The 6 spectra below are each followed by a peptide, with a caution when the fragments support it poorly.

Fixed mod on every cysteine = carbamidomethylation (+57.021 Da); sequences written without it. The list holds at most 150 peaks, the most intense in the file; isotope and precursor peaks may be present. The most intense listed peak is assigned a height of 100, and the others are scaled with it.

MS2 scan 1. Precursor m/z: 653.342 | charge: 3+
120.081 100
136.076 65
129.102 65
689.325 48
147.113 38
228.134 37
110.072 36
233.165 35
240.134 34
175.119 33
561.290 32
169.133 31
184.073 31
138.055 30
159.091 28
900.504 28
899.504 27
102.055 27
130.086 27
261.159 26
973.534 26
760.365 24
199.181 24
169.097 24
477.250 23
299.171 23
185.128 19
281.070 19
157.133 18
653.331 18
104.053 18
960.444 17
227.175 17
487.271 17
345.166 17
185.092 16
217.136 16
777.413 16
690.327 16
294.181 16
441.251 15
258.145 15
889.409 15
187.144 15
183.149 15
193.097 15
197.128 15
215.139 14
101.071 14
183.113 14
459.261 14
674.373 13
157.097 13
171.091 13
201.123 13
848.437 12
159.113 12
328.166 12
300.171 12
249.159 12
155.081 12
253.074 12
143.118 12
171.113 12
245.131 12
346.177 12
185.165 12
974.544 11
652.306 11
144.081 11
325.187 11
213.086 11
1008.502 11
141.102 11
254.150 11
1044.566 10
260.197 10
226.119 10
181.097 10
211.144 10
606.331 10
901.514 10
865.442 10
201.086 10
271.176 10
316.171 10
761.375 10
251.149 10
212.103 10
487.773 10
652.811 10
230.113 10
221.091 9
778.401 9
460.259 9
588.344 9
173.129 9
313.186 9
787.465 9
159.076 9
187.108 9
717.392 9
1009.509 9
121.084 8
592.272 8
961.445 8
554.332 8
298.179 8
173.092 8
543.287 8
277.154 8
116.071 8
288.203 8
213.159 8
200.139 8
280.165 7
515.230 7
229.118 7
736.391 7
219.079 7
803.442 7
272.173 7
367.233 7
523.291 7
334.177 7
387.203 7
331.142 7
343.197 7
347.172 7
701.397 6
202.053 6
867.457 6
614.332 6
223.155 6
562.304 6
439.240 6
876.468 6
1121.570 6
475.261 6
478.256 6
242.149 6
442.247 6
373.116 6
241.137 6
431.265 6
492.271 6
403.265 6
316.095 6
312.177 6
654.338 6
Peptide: AGVAIMALGTLAEAPDCGLK
Probability: 0.99
Theoretical neutral mass: 1957.0013 Da
Identified fragments:
147.113 → y1
260.197 → y2
159.113 → y3²⁺
477.250 → y4
592.272 → y5
689.325 → y6
345.166 → y6²⁺
760.365 → y7
889.409 → y8
960.444 → y9
228.134 → b3
299.171 → b4
543.287 → b6
614.332 → b7
129.102 → y1-H2O
130.086 → y1-NH3
101.071 → a2
200.139 → a3
271.176 → a4
102.055 → imm(E)
104.053 → imm(M)
478.256 → y4+i
690.327 → y6+i
761.375 → y7+i
961.445 → y9+i

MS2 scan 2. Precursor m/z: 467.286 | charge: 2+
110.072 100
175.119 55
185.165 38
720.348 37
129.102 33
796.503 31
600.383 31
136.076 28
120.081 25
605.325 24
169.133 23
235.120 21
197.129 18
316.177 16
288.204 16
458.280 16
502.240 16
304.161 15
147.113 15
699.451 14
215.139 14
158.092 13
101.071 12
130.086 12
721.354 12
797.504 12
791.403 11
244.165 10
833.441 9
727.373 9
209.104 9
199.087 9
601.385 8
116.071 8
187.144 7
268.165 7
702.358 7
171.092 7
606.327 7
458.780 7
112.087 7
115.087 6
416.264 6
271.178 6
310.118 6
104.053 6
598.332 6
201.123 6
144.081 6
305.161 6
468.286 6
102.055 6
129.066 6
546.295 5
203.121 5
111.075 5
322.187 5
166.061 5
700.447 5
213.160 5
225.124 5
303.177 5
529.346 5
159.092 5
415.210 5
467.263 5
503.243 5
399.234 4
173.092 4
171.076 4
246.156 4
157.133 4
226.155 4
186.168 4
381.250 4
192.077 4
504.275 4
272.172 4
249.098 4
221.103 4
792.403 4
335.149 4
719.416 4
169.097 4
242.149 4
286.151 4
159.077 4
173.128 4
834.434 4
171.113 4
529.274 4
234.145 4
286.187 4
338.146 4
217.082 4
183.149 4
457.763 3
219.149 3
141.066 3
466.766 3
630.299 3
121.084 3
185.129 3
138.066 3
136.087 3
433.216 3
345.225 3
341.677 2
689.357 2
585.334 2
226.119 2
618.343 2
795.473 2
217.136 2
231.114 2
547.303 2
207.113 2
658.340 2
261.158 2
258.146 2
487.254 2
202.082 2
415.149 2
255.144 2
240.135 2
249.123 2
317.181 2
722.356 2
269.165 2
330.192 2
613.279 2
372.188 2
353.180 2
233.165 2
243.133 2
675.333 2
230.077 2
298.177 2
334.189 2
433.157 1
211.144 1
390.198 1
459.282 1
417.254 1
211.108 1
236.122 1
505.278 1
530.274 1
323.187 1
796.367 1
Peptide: HPVAILGAR
Probability: 0.99
Theoretical neutral mass: 932.5556 Da
Identified fragments:
175.119 → y1
246.156 → y2
303.177 → y3
416.264 → y4
529.346 → y5
600.383 → y6
699.451 → y7
796.503 → y8
235.120 → b2
334.189 → b3
158.092 → y1-NH3
286.151 → y3-NH3
399.234 → y4-NH3
316.177 → b3-H2O
458.280 → precursor-H2O²⁺
242.149 → internal LGA
268.165 → internal PVA
381.250 → internal PVAI
110.072 → imm(H)
112.087 → imm(R-NH3)
111.075 → imm(H)+i
236.122 → b2+i
317.181 → b3-H2O+i
458.780 → precursor-H2O²⁺+i
459.282 → precursor-H2O²⁺+2i
601.385 → y6+i
797.504 → y8+i

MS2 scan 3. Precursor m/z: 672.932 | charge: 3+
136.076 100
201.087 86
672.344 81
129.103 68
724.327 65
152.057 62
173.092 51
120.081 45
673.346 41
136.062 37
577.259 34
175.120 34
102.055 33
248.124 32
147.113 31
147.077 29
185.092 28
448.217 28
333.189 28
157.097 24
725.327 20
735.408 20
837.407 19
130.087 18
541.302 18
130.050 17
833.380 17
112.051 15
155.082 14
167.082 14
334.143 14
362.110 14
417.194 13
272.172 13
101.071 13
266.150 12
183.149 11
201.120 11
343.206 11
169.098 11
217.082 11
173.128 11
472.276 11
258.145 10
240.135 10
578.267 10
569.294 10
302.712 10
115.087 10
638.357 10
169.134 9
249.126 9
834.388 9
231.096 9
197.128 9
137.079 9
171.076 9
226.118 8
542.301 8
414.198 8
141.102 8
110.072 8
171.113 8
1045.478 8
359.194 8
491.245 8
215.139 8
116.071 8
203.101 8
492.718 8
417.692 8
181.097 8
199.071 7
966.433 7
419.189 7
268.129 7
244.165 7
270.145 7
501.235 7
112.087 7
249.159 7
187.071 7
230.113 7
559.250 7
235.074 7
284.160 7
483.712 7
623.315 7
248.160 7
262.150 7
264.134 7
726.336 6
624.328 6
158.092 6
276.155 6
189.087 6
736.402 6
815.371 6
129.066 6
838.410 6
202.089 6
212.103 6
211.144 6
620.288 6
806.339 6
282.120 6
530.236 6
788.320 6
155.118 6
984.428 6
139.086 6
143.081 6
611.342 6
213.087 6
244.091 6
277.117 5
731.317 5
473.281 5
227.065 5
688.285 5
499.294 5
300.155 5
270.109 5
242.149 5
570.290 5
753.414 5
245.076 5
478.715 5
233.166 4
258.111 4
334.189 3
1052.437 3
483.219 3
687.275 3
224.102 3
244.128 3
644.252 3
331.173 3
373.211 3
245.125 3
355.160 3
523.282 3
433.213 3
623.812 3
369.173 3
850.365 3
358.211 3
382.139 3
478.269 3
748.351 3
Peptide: SSEKS(ph)PSTS(ph)EIFEDASR
Probability: 0.15
Other possibilities: SSEKS(ph)PS(ph)TSEIFEDASR 0.15; SS(ph)EKSPS(ph)TSEIFEDASR 0.10; SSEKS(ph)PST(ph)SEIFEDASR 0.10; anything else 0.50
Same sequence; the site is what is uncertain.
Identified fragments (first sequence):
175.120 → y1
262.150 → y2
333.189 → y3
448.217 → y4
577.259 → y5
724.327 → y6
837.407 → y7
158.092 → y1-NH3
245.125 → y2-NH3
559.250 → y5-H2O
414.198 → b4-H2O
501.235 → b5-H3PO4
147.077 → a2
102.055 → imm(E)
112.087 → imm(R-NH3)
120.081 → imm(F)
334.189 → y3+i
578.267 → y5+i
725.327 → y6+i
726.336 → y6+2i
838.410 → y7+i

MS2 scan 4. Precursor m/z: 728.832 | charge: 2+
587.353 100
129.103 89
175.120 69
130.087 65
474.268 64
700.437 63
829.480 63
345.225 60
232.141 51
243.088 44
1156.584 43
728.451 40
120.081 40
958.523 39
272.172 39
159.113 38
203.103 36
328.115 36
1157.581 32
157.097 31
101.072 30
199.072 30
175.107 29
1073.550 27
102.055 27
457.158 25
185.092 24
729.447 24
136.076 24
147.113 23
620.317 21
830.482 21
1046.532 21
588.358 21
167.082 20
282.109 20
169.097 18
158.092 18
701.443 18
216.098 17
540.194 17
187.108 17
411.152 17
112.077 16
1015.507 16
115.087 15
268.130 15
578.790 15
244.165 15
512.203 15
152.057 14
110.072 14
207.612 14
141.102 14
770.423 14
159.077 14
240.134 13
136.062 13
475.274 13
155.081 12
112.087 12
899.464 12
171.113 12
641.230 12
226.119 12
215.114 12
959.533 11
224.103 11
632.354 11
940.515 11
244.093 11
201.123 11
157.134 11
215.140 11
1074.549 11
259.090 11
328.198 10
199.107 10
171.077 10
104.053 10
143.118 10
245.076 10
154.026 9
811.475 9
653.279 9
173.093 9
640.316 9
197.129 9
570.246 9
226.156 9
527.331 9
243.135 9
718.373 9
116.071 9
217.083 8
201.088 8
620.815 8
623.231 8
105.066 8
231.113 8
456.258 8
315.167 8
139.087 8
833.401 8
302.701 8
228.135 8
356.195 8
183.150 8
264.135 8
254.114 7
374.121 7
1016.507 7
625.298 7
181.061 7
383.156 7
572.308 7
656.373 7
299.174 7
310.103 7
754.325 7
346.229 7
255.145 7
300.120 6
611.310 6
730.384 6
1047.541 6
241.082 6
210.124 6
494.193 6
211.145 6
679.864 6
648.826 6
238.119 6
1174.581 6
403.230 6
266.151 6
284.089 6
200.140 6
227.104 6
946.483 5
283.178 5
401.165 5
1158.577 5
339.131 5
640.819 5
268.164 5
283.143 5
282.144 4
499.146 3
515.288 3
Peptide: TTT(ph)DEEIIELGR
Probability: 0.98
Theoretical neutral mass: 1455.6494 Da
Identified fragments:
175.120 → y1
232.141 → y2
345.225 → y3
474.268 → y4
587.353 → y5
700.437 → y6
829.480 → y7
958.523 → y8
1073.550 → y9
203.103 → b2
499.146 → b4
158.092 → y1-NH3
215.114 → y2-NH3
328.198 → y3-NH3
456.258 → y4-H2O
811.475 → y7-H2O
940.515 → y8-H2O
1156.584 → y10-H3PO4
185.092 → b2-H2O
401.165 → b4-H3PO4
175.107 → a2
374.121 → internal DEE
102.055 → imm(E)
112.087 → imm(R-NH3)
346.229 → y3+i
475.274 → y4+i
588.358 → y5+i
701.443 → y6+i
830.482 → y7+i
959.533 → y8+i
1074.549 → y9+i
1157.581 → y10-H3PO4+i
1158.577 → y10-H3PO4+2i

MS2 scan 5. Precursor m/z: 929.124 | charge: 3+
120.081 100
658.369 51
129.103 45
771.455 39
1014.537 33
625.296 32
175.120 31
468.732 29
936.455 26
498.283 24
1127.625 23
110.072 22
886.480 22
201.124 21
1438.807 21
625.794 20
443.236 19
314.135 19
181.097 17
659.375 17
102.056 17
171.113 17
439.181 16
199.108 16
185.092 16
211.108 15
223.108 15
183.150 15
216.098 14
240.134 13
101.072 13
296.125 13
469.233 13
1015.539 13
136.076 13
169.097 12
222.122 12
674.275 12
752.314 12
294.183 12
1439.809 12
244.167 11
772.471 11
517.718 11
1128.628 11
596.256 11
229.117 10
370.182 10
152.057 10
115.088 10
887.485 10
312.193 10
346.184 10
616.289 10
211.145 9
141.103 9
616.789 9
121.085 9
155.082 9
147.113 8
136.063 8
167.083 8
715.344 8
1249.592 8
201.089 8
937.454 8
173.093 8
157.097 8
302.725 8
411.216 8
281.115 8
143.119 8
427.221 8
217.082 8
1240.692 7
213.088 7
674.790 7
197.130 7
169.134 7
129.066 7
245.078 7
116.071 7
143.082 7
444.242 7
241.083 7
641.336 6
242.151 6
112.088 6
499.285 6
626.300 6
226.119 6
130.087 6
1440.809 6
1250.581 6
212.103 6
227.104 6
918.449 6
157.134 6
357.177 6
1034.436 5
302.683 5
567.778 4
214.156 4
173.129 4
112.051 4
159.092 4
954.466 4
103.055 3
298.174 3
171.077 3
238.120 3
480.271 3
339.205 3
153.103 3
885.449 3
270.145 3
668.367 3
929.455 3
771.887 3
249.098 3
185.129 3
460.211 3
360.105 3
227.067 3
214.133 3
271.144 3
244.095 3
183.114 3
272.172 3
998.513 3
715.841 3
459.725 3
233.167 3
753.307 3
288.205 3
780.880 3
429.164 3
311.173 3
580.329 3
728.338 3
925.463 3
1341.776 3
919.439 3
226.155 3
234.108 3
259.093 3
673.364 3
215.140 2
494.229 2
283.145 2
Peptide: RGSS(ph)KPPEDPTDPTLLQDIPSWLR
Probability: 0.50
Other possibilities: RGS(ph)SKPPEDPTDPTLLQDIPSWLR 0.45
Same sequence; the site is what is uncertain.
Identified fragments (first sequence):
175.120 → y1
288.205 → y2
658.369 → y5
771.455 → y6
886.480 → y7
1014.537 → y8
1127.625 → y9
1240.692 → y10
1341.776 → y11
1438.807 → y12
998.513 → y17²⁺
214.133 → b2
596.256 → b5
460.211 → b8²⁺
1034.436 → b9
517.718 → b9²⁺
674.275 → b12²⁺
1249.592 → b22²⁺
641.336 → y5-NH3
925.463 → y16-NH3²⁺
370.182 → b4-H3PO4
498.283 → b5-H3PO4
298.174 → b6-H3PO4²⁺
411.216 → b8-H3PO4²⁺
936.455 → b9-H3PO4
468.732 → b9-H3PO4²⁺
567.778 → b11-H3PO4²⁺
625.296 → b12-H3PO4²⁺
780.880 → b15-H3PO4²⁺
294.183 → internal PTL-H2O
296.125 → internal DPT-H2O
312.193 → internal PTL
314.135 → internal DPT
357.177 → internal LQD
427.221 → internal DPTL
429.164 → internal DPTD
439.181 → internal PPED
668.367 → internal PTLLQD
101.072 → imm(Q)
102.056 → imm(E)
112.088 → imm(R-NH3)
159.092 → imm(W)
469.233 → b9-H3PO4²⁺+i
499.285 → b5-H3PO4+i
625.794 → b12-H3PO4²⁺+i
626.300 → b12-H3PO4²⁺+2i
659.375 → y5+i
887.485 → y7+i
937.454 → b9-H3PO4+i
1015.539 → y8+i
1128.628 → y9+i
1439.809 → y12+i
1440.809 → y12+2i

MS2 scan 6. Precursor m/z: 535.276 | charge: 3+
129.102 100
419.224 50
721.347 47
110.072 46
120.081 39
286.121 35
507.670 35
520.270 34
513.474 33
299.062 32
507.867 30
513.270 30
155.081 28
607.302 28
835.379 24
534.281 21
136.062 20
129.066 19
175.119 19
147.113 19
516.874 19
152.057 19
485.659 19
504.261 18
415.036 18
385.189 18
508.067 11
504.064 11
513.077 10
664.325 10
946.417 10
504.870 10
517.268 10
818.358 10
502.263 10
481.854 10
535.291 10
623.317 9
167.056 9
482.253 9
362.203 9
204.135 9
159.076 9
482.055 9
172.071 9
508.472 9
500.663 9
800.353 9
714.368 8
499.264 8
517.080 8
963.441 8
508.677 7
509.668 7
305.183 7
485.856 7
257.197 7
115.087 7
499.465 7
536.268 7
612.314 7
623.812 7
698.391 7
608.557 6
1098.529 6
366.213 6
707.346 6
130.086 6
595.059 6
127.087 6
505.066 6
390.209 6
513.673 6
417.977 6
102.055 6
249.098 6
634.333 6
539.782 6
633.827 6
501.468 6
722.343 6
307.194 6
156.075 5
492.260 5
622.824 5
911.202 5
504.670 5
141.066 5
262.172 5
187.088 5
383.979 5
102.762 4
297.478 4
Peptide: KKPGMVGANGGSTGGTGK
Probability: 0.99
Theoretical neutral mass: 1602.8148 Da
Identified fragments:
147.113 → y1
204.135 → y2
305.183 → y3
362.203 → y4
419.224 → y5
520.270 → y6
607.302 → y7
664.325 → y8
721.347 → y9
835.379 → y10
963.441 → y12
257.197 → b2
129.102 → b2²⁺
698.391 → b7
499.264 → b11²⁺
130.086 → y1-NH3
502.263 → y6-H2O
818.358 → y10-NH3
946.417 → y12-NH3
286.121 → internal PGM
385.189 → internal PGMV

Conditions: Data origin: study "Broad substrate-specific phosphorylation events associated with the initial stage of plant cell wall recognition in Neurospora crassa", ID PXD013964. Sample from Neurospora crassa. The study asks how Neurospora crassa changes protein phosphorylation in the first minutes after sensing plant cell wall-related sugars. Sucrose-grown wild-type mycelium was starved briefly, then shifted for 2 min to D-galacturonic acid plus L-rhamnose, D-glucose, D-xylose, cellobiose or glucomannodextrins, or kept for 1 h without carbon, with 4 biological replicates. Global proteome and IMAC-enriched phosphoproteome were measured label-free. Digestion was done with trypsin. Instrument: Q Exactive.